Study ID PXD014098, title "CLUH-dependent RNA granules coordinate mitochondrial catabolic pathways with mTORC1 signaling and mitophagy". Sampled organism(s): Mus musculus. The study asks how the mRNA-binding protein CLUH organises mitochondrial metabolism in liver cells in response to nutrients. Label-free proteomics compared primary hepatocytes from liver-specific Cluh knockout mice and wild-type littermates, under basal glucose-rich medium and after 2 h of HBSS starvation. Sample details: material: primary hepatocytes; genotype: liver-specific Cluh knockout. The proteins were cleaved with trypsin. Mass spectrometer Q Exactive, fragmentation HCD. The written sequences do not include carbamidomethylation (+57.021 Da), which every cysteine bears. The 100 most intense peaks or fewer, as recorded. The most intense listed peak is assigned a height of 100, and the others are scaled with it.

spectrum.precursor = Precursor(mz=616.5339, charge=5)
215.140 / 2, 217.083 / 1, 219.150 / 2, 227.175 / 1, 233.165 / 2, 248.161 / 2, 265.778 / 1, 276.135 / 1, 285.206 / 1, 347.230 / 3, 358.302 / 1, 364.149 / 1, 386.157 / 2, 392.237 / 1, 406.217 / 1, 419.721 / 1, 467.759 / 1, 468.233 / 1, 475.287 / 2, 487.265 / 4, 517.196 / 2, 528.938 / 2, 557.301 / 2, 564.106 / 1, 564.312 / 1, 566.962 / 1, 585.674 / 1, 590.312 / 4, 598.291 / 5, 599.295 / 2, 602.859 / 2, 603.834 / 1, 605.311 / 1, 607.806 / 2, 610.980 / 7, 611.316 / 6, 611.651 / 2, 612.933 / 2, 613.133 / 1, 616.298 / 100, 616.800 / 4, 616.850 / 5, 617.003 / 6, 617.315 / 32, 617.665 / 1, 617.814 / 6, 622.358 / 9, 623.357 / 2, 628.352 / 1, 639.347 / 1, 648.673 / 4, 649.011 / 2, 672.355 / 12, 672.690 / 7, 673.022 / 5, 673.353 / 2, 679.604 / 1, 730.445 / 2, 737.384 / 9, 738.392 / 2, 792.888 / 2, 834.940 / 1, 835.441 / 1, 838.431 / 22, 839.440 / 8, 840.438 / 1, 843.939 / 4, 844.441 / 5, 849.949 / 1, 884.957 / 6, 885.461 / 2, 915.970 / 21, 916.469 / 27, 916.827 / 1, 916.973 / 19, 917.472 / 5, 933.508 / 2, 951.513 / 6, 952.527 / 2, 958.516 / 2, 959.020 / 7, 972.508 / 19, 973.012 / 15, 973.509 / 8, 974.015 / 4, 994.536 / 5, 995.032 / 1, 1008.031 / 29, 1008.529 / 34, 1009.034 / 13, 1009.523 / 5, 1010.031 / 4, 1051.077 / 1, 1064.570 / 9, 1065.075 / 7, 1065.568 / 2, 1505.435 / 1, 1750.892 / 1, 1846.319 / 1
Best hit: FVHDNYVIRRTAVDSGIALLTN(+0.98)FQVTK, probability 90%
Modified residues: deamidation on N22
Share of listed intensity explained: 60%
Bond coverage: 11 of 26
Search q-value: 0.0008
From protein: Carbamoyl-phosphate synthase [ammonia], mitochondrial (Cps1, Q8C196)
Organism: Mus musculus
Measured neutral mass: 3077.633 Da
Order taken from the database: F1-D14, S15-G16, T26-K27
Fragment assignments: b18++ isotope (1008.529), b18++ (1008.031), b16++ isotope (916.469), y7 (838.431), b16++ (915.970), b17++ (972.508), b16++ 2nd isotope (916.973), b17++ isotope (973.012), b18++ 2nd isotope (1009.034), b18+++ (672.355), b19++ (1064.570), y6 (737.384), y5 (622.358), b17++ 2nd isotope (973.509), y7 isotope (839.440), y18-H2O++ (959.020), b18+++ isotope (672.690), b16+++ (610.980), b19++ isotope (1065.075), b16+++ isotope (611.316), y8 (951.513), b16++ 3rd isotope (917.472), b18+++ 2nd isotope (673.022), b14++ isotope (844.441), b17+++ (648.673), b17++ 3rd isotope (974.015), b14++ (843.939), y3 (347.230), y6 isotope (738.392), b17+++ isotope (649.011), y5 isotope (623.357), b16+++ 2nd isotope (611.651), b19++ 2nd isotope (1065.568), b18+++ 3rd isotope (673.353), y2 (248.161), y8-H2O (933.508), y4 (475.287), internal-LT (215.140), prec-H2O^5 (612.933), a2 (219.150), b14-H2O++ (834.940), prec-NH3^5 (613.133), b14-H2O++ isotope (835.441), y7 2nd isotope (840.438), internal-TN(+0.98) (217.083), internal-LL (227.175), internal-FQ (276.135), y7++ (419.721), internal-TN(+0.98)F (364.149)